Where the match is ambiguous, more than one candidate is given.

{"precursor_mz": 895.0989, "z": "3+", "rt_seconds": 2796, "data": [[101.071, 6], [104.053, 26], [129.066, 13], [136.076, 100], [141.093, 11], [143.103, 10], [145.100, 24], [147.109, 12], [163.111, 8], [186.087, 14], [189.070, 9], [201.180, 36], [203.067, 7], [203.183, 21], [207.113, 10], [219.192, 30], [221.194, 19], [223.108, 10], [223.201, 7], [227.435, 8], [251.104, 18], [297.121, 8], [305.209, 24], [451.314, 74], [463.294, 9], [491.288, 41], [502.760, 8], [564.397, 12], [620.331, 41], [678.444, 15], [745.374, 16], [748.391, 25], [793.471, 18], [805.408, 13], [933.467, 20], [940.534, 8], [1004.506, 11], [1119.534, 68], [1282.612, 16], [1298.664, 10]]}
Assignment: [+304.2054]-WEQGQADYMGADSFDNIK[+304.2054]
Reliability: 0.99
Mods: an iTRAQ 8-plex tag on the N-terminus and an iTRAQ 8-plex tag on K18
Molecular formula: C104[13C]14H175N29[15N]2O38S
Explained intensity: 68%
Bond coverage: 13 of 17
Source protein: glycogenin glucosyltransferase (GYG1, A0A452F018)
Location: 366-383
Order not shown by the fragments: M9-S13
Fragment ions: 101.071: immonium Q, 104.053: immonium M, 129.066: internal GA, 136.076: immonium Y, 186.087: internal QG, 189.070: internal MG, 203.067: internal DS, 305.209: tag ion, 451.314: y1, 463.294: a1, 491.288: b1, 564.397: y2, 620.331: b2, 678.444: y3, 748.391: b3, 793.471: y4, 805.408: b4, 933.467: b5, 940.534: y5, 1004.506: b6, 1119.534: b7, 1282.612: b8

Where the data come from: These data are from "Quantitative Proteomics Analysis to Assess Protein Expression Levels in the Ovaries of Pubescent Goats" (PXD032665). Organism(s): Capra hircus. Sample conditions: strain: Anhui white goat; material: ovary; itraq mix: prepubertal and pubertal ovaries. For digestion, trypsin was used. The mass spectrometer was Q Exactive HF.